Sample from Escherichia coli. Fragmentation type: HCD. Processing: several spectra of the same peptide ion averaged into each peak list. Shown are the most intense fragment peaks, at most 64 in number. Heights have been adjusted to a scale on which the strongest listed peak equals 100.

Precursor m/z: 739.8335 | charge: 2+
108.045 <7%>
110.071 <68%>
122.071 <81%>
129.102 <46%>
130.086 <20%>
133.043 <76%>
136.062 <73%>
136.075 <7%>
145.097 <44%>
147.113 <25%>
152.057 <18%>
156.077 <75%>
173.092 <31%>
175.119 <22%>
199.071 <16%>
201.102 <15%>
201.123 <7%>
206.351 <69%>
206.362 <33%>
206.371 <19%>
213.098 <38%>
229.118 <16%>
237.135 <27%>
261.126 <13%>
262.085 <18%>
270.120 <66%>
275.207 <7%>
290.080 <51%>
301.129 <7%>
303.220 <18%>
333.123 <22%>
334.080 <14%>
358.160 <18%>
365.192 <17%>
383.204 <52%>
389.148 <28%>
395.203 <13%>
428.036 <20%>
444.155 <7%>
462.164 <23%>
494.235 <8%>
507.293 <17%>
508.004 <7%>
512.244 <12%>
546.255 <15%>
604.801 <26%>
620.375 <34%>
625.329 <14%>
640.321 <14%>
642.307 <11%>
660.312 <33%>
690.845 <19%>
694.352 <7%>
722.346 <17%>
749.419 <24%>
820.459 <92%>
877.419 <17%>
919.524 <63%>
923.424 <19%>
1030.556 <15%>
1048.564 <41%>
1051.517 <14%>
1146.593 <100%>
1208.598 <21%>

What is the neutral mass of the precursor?
(m/z − 1.00728) × 2 = 1477.652 Da.

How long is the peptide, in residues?
It contains 12 residues.

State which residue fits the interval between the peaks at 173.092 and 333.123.
The residue mass of cysteine (C) with carbamidomethylation is 160.031, which matches the gap of 160.031.

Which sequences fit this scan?
1. TAC[Carbamidomethyl]EVAEIS[Phospho]YKK (near certain)

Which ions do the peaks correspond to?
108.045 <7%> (unassigned)
110.071 <68%> (unassigned)
122.071 <81%> (unassigned)
129.102 <46%> (y(1)-H2O)
130.086 <20%> (y(1)-NH3)
133.043 <76%> (immonium C(cam))
136.062 <73%> (unassigned)
136.075 <7%> (immonium Y)
145.097 <44%> (a(2))
147.113 <25%> (y(1))
152.057 <18%> (unassigned)
156.077 <75%> (unassigned)
173.092 <31%> (b(2))
175.119 <22%> (unassigned)
199.071 <16%> (unassigned)
201.102 <15%> (unassigned)
201.123 <7%> (unassigned)
206.351 <69%> (unassigned)
206.362 <33%> (unassigned)
206.371 <19%> (unassigned)
213.098 <38%> (unassigned)
229.118 <16%> (unassigned)
237.135 <27%> (unassigned)
261.126 <13%> (unassigned)
262.085 <18%> (unassigned)
270.120 <66%> (unassigned)
275.207 <7%> (y(2))
290.080 <51%> (unassigned)
301.129 <7%> (unassigned)
303.220 <18%> (unassigned)
333.123 <22%> (b(3))
334.080 <14%> (unassigned)
358.160 <18%> (unassigned)
365.192 <17%> (unassigned)
383.204 <52%> (unassigned)
389.148 <28%> (internal-C[Carbamidomethyl]EV)
395.203 <13%> (unassigned)
428.036 <20%> (unassigned)
444.155 <7%> (b(4)-H2O)
462.164 <23%> (b(4))
494.235 <8%> (unassigned)
507.293 <17%> (y(4)-H3PO4)
508.004 <7%> (unassigned)
512.244 <12%> (unassigned)
546.255 <15%> (unassigned)
604.801 <26%> (y(10)-H3PO4^2+)
620.375 <34%> (y(5)-H3PO4)
625.329 <14%> (unassigned)
640.321 <14%> (y(11)-H3PO4^2+)
642.307 <11%> (unassigned)
660.312 <33%> (unassigned)
690.845 <19%> (prec-H3PO4^2+)
694.352 <7%> (unassigned)
722.346 <17%> (unassigned)
749.419 <24%> (y(6)-H3PO4)
820.459 <92%> (y(7)-H3PO4)
877.419 <17%> (unassigned)
919.524 <63%> (y(8)-H3PO4)
923.424 <19%> (unassigned)
1030.556 <15%> (unassigned)
1048.564 <41%> (y(9)-H3PO4)
1051.517 <14%> (unassigned)
1146.593 <100%> (unassigned)
1208.598 <21%> (y(10)-H3PO4)

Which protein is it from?
DNA-binding transcriptional dual regulator CRP (crp, P0ACJ8), residues 91 to 102.

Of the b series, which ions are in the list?
b2, b3 and b4.

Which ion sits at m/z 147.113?
m/z: 147.113 | Ion: y(1) | Description: the last residue (K), charge 1+